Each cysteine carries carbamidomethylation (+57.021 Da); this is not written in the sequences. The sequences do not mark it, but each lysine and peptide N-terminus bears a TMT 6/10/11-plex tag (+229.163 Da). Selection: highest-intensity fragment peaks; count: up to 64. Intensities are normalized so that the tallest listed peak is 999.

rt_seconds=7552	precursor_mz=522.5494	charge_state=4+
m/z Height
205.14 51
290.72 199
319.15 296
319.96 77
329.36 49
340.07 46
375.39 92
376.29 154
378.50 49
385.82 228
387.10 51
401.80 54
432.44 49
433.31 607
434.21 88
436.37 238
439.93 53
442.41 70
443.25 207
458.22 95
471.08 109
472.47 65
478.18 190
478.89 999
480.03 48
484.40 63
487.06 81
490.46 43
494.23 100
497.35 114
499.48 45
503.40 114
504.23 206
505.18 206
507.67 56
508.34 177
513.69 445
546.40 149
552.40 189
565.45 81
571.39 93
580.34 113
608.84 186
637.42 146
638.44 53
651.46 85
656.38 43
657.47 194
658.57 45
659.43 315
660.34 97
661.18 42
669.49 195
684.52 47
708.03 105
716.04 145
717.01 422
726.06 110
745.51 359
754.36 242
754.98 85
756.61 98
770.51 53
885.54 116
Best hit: VLSQLTSDYTIGFGK
Certainty: 0.99
Modified residues: only the fixed ones; Mass error: -1.5 ppm; Bonds covered: 11 of 14; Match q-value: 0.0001; Protein: Integrin beta-4 (ITGB4, P16144); Residues: 159-173; Neutral mass: 2086.168 Da; Residues whose order the peaks leave open: S3-Q4, D8-T10
Interpreted peaks: 290.72 y3++, 329.36 b1, 376.29 y1, 433.31 y2, 434.21 y2 M+1, 442.41 b2, 565.45 y8++, 580.34 y3, 608.84 y9++, 637.42 y4, 638.44 y4 M+1, 657.47 b4, 658.57 b4 M+1, 659.43 y10++, 669.49 b10++, 716.04 y11++, 717.01 b11-H2O++, 726.06 b11++, 745.51 b12-H2O++, 754.36 b12++, 770.51 b5

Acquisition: The sample under study is from Homo sapiens. Conditions of this sample: fraction: 5. The protease used was trypsin. Setup: Orbitrap Fusion Lumos, CID. Fragment tolerance: 0.5 m/z.